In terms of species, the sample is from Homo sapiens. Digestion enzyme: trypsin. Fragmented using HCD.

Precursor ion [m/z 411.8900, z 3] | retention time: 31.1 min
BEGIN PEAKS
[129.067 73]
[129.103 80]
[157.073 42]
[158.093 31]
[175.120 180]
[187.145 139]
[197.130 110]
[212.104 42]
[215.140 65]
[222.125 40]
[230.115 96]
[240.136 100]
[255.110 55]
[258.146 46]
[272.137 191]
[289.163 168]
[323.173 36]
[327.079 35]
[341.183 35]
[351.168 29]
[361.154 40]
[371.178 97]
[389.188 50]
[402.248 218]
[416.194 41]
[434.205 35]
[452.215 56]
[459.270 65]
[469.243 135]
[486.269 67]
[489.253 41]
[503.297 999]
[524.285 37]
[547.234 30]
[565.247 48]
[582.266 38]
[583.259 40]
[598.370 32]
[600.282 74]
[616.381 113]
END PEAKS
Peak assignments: 175.120 (y1); 289.163 (y2); 402.248 (y3); 503.297 (y4); 616.381 (y5); 258.146 (b2); 158.093 (y1-NH3); 272.137 (y2-NH3); 486.269 (y4-NH3); 598.370 (y5-H2O); 240.136 (b2-H2O); 341.183 (b3-H2O); 469.243 (b4-H2O); 600.282 (b5-H2O); 187.145 (internal IT-CO); 197.130 (internal IT-H2O); 212.104 (internal TQ-H2O); 215.140 (internal IT); 230.115 (internal TQ); 361.154 (internal TQM); 459.270 (internal MITI); 489.253 (internal KTQM)
Proposed sequence: EKTQMITINR
How sure: good
PTMs: none; Formula: C51H92N16O17S; Taxon: Homo sapiens